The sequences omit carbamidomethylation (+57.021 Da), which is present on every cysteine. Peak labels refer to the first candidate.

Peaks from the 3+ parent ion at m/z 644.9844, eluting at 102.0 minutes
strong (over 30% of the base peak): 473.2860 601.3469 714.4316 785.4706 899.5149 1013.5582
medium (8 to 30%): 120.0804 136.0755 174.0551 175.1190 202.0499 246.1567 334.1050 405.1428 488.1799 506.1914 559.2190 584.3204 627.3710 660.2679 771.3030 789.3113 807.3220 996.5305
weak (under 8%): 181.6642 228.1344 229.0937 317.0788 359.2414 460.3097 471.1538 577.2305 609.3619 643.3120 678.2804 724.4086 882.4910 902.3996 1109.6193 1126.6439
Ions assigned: y1 at 175.1190; y2 at 246.1567; y3 at 359.2414; y4 at 473.2860; y5 at 601.3469; y6 at 714.4316; y7 at 785.4706; y8 at 899.5149; y9 at 1013.5582; y10 at 1126.6439; b2 at 334.1050; b3 at 405.1428; b4 at 506.1914; b5 at 577.2305; b6 at 678.2804; b7 at 807.3220; y5-NH3 at 584.3204; y8-NH3 at 882.4910; y9-NH3 at 996.5305; y10-NH3 at 1109.6193; b4-H2O at 488.1799; b5-H2O at 559.2190; b6-H2O at 660.2679; b7-H2O at 789.3113; b8-H2O at 902.3996; int(LN) at 228.1344; int(NN) at 229.0937
Suggested sequence: W[Dioxidation]DATATELNNALQNLAR
Posterior probability: 90%
PTMs: dioxidation on W1; Elemental formula: C81H129N25O30; Error: -1.2 ppm; Matched intensity: 83%; Bonds covered: 15 of 16; From protein: 6 kDa early secretory antigenic target (esxA, P9WNK7); Residues: 58-74; Organism: Mycobacterium tuberculosis

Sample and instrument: Material from Mycobacterium tuberculosis H37Rv was analysed. Digested with trypsin. Measurements were performed with Orbitrap Eclipse as the instrument.